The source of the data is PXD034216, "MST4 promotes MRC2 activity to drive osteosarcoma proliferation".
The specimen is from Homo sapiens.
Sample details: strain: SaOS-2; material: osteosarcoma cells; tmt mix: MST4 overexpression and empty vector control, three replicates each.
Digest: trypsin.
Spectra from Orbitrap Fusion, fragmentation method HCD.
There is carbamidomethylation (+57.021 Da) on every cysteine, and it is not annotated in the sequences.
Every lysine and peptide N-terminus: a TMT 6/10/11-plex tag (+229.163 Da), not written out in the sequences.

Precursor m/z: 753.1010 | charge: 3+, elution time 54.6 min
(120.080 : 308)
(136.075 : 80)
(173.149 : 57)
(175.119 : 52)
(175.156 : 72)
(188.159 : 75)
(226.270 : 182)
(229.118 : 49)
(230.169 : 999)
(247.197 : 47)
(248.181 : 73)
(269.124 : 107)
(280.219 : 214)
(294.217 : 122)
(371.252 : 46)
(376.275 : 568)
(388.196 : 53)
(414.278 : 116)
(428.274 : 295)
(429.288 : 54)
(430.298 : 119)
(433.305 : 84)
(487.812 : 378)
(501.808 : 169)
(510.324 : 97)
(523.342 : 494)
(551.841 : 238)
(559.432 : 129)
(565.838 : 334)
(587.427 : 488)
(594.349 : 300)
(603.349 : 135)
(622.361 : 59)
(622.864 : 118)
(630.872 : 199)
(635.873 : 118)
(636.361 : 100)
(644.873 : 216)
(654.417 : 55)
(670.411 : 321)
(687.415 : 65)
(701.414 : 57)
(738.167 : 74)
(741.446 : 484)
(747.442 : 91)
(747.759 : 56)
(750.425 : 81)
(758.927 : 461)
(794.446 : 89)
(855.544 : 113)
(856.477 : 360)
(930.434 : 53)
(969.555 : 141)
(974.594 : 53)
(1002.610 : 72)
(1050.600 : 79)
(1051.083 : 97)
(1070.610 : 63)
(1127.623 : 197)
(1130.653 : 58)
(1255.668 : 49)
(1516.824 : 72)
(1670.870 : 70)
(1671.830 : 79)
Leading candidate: KPGNFQGTLDAFFK
Reliability: very strong, 99%
Mass error: -2.8 ppm | From protein: Mitochondrial glutathione transporter SLC25A40 (SLC25A40, Q8TBP6) | Protein positions: 80-93 | Residues the ladder does not order: P2-G3
Labelled peaks: y1 (376.275), y2 (523.342), y3 (670.411), y4 (741.446), y5 (856.477), y6 (969.555), y7 (1070.610), y8 (1127.623), y13 (1670.870), b1 (587.427), b1^2 (294.217), b3^2 (371.252), b4 (855.544), b4^2 (428.274), b5 (1002.610), b5^2 (501.808), b6^2 (565.838), b7^2 (594.349), b8^2 (644.873), b9^2 (701.414), b10^2 (758.927), b11^2 (794.446), b8-18^2 (635.873), b8-17^2 (636.361), a1 (559.432), int. LD (229.118), int. PGN (269.124), imm. F (120.080), tag ion (230.169)